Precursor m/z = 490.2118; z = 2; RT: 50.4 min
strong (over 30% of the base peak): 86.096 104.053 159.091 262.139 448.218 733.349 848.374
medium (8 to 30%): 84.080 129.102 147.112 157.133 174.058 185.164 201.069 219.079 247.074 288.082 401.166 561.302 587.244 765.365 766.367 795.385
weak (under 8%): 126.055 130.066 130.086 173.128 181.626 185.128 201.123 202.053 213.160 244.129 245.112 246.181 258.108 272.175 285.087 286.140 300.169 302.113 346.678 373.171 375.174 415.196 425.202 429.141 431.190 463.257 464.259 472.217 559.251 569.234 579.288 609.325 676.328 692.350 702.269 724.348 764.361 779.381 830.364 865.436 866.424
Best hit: MDGDLWDK - 0.99
Mods: none
Formula: C42H62N10O15S
Precursor mass error: -2.7 ppm
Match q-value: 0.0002
Source protein: Clathrin heavy chain 2 (CHC2, Q0WLB5)
Protein positions: 965-972
Protein's organism: Arabidopsis thaliana
Neutral mass: 978.409 Da
Residues whose order the peaks leave open: none
Assignments: K-NH3 immonium 84.080; L/I immonium 86.096; M immonium 104.053; y1-H2O 129.102; y1-NH3 130.086; y1 147.112; W immonium 159.091; a2 219.079; y2-H2O 244.129; y2-NH3 245.112; b2 247.074; y2 262.139; internal LW-CO 272.175; internal GDL 286.140; internal DGD 288.082; internal LW 300.169; internal WD 302.113; internal DGDL 401.166; internal DLW 415.196; y3-NH3 431.190; y3 448.218; internal GDLW 472.217; y4 561.302; y5 676.328; y6 733.349; y7-H2O 830.364; y7 848.374

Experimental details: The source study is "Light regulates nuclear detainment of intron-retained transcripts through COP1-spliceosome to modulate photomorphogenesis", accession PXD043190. This sample is of Arabidopsis thaliana origin. Sample conditions: genotype: DCS2 overexpression (YFP tag); treatment: immunoprecipitation bait DCS2 (YFP tag). The digesting enzyme was trypsin. Spectra from Orbitrap Fusion, fragmentation method HCD.